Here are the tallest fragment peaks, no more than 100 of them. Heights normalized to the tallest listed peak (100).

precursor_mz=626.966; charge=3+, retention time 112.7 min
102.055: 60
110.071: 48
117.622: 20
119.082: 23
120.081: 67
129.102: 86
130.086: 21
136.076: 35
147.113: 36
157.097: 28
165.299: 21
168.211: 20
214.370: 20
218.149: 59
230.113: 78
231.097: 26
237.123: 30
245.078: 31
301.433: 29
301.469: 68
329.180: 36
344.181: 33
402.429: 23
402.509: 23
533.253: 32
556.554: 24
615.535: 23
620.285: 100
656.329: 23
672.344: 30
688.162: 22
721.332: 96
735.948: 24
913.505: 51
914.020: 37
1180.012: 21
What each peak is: 147.113: y1+ +K | 218.149: y2+ +A | 533.253: y5+ +AED | 620.285: y6+ +S | 721.332: y7+ +T | 230.113: b2+ +TQ | 329.180: b3+ +V | 129.102: y1-H2O+ | 130.086: y1-NH3+ | 344.181: int. TEL | 102.055: imm(E)
Best match: TQVTELEDELTSAEDAK
ID confidence: 99%
Calculated mass: 1877.8742 Da
Intensity explained: 45%
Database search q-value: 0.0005
Measured neutral mass: 1877.876 Da
Residues whose order the peaks leave open: T1-Q2, T4-L10, A13-D15

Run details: The origin of the sample is Sus scrofa domesticus. Digestion protease: trypsin. Acquisition details: instrument Q Exactive HF, fragmentation HCD.